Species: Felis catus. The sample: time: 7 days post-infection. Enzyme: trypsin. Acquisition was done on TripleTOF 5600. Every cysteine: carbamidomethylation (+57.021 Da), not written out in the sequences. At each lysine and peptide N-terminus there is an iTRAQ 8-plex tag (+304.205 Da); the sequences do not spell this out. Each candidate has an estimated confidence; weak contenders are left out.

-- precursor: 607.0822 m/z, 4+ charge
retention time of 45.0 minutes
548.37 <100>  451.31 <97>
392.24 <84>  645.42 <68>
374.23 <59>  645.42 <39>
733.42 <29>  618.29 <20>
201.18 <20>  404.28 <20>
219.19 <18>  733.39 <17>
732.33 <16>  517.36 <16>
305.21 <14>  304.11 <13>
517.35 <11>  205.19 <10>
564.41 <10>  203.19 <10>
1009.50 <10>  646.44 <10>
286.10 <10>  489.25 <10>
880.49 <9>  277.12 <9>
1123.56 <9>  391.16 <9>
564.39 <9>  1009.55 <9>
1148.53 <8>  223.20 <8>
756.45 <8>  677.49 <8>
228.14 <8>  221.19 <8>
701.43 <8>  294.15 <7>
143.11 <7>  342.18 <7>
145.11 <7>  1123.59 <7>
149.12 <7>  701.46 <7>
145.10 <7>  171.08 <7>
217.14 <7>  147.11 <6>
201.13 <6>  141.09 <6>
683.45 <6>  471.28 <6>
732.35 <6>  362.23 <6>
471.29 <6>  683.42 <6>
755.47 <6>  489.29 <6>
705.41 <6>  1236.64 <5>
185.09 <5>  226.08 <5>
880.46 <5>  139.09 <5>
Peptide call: SPPFFENLTSDIQPPK
Probability correct: 0.99
Theoretical neutral mass: 2424.3150 Da
Precursor error: -6.3 ppm
Share of listed intensity explained: 49%
Backbone bonds with an ion: 10 of 15
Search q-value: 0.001
Precursor neutral mass: 2424.300 Da
Order not fixed by the main ion series: P3-F4, T9-Q13
Annotation:
y_1 451.31
y_2 548.37
y_3 645.42
b_1 392.24
b_2 489.29
b_4 733.42
b_5 880.49
b_6 1009.55
b_7 1123.56
b_8 1236.64
y_4-H2O 755.47
y_4-NH3 756.45
b_2-H2O 471.29
a_4 705.41
TSD internal 304.11
PPF internal 342.18
PPFFE internal 618.29
PPFFEN internal 732.33
cleaved tag 305.21